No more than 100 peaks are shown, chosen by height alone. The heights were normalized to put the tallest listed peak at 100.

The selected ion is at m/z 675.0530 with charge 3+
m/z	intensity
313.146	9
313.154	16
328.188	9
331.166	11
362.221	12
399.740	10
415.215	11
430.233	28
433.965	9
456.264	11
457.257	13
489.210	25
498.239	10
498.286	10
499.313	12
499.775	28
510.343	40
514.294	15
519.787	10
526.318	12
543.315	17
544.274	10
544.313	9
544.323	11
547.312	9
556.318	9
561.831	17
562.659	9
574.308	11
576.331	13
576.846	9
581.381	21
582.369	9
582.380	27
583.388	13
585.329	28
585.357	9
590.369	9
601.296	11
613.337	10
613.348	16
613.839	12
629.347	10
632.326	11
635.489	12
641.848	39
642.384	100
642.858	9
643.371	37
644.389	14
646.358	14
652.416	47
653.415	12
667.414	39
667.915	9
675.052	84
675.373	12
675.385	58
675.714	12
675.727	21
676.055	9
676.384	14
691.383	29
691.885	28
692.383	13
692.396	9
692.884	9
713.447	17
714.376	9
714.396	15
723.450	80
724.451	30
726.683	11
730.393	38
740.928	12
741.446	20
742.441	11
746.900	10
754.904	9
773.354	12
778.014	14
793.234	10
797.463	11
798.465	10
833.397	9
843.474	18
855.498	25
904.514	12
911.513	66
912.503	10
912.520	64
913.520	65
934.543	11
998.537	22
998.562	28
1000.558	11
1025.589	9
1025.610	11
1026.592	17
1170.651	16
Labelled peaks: 510.343 y_4, 581.381 y_5 +A, 652.416 y_6 +A, 723.450 y_7 +A, 911.513 y_9 +GM, 456.264 y_9++, 998.537 y_10 +S, 499.775 y_10++, 556.318 y_11++ +I, 613.337 y_13++ +GG, 641.848 y_14++ +G, 691.383 y_15++ +V, 740.928 y_16++ +V, 797.463 y_17++ +I, 904.514 y_19++ +DV, 331.166 b_3 +KSD, 430.233 b_4 +V, 543.315 b_5 +I, 642.384 b_6 +V, 741.446 b_7 +V, 399.740 b_8++ +G, 855.498 b_9 +G, 912.503 b_10 +G, 1025.589 b_11 +I, 585.329 b_13++ +SG, 934.543 b_20++, 547.312 y_11-H2O++, 313.154 b_3-H2O, 362.221 b_7-H2O++, 576.331 b_13-H2O++, 675.052 precursor+++, 328.188 internal-DVI, 415.215 internal-SDVI, 544.323 b_5 isotope, 613.839 y_13++ isotope, 653.415 y_6 isotope, 675.385 precursor+++ isotope, 675.714 precursor+++ 2nd isotope, 691.885 y_15++ isotope, 692.383 y_15++ 2nd isotope, 692.884 y_15++ 3rd isotope, 724.451 y_7 isotope, 912.520 y_9 isotope, 913.520 y_9 2nd isotope
Sequence: KSDVIVVGGGISGMAAAKLLH
Chance of being right: 0.99
Modifications: none; Elemental formula: C89H155N25O26S; Monoisotopic mass: 2022.1296 Da; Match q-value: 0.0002; Protein: Amine oxidase [flavin-containing] B (Maob, Q8BW75); Protein positions: 4-24; Precursor neutral mass: 2022.137 Da

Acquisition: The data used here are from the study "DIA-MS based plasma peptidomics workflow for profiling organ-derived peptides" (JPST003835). Sample origin: Mus musculus. Sample details: material: liver; extract: endogenous peptide extract. Prep note: protease digestion skipped. The instrument used was timsTOF HT.